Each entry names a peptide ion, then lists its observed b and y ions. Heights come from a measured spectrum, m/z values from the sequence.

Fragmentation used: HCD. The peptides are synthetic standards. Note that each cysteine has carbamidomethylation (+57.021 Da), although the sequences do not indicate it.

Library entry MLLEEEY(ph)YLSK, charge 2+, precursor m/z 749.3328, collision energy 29
[147.113, 12] <y1>,
[234.145, 21] <y2>,
[245.132, 100] <b2>,
[347.229, 6] <y3>,
[358.216, 22] <b3>,
[487.258, 9] <b4>,
[510.292, 12] <y4>,
[627.271, 25] <y9 2+>,
[683.813, 8] <y10 2+>,
[753.322, 21] <y5>,
[882.365, 32] <y6>,
[1011.407, 35] <y7>,
[1140.450, 52] <y8>,
[1253.534, 99] <y9>,
[1366.618, 9] <y10>

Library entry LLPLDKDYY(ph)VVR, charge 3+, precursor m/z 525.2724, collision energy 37
[175.119, 33] <y1>,
[227.175, 24] <b2>,
[274.187, 20] <y2>,
[373.256, 18] <y3>,
[390.178, 4] <y5 2+>,
[511.739, 33] <y7 2+>,
[569.252, 50] <y8 2+>,
[616.285, 35] <y4>,
[625.794, 50] <y9 2+>,
[674.321, 40] <y10 2+>,
[779.349, 63] <y5>,
[894.376, 100] <y6>,
[1022.471, 35] <y7>,
[1137.498, 36] <y8>,
[1250.582, 10] <y9>

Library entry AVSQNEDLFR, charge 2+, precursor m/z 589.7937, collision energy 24
[171.113, 49] <b2>,
[175.119, 9] <y1>,
[258.145, 9] <b3>,
[322.187, 11] <y2>,
[386.203, 3] <b4>,
[435.271, 8] <y3>,
[461.225, 10] <y7 2+>,
[500.246, 3] <b5>,
[504.741, 92] <y8 2+>,
[550.298, 15] <y4>,
[554.275, 8] <y9 2+>,
[629.289, 2] <b6>,
[679.341, 16] <y5>,
[793.384, 58] <y6>,
[921.442, 14] <y7>,
[1008.474, 100] <y8>

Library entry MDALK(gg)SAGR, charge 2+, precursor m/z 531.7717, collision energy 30
[175.119, 6] <y1>,
[232.140, 16] <y2>,
[247.075, 51] <b2>,
[303.178, 15] <y3>,
[316.677, 10] <y5 2+>,
[318.112, 66] <b3>,
[373.219, 25] <y6 2+>,
[390.210, 88] <y4>,
[408.738, 33] <y7 2+>,
[431.196, 6] <b4>,
[466.251, 15] <y8 2+>,
[632.347, 100] <y5>,
[673.334, 10] <b5>,
[745.432, 41] <y6>,
[760.366, 2] <b6>,
[816.469, 51] <y7>,
[831.403, 2] <b7>,
[931.496, 44] <y8>

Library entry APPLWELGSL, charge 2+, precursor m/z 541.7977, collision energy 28
[132.102, 100] <y1>,
[169.097, 37] <b2>,
[219.134, 69] <y2>,
[266.150, 16] <b3>,
[276.155, 35] <y3>,
[379.234, 18] <b4>,
[389.239, 26] <y4>,
[518.282, 30] <y5>,
[565.313, 60] <b5>,
[694.356, 66] <b6>,
[807.440, 53] <b7>,
[864.461, 64] <b8>,
[914.498, 13] <y8>,
[951.493, 51] <b9>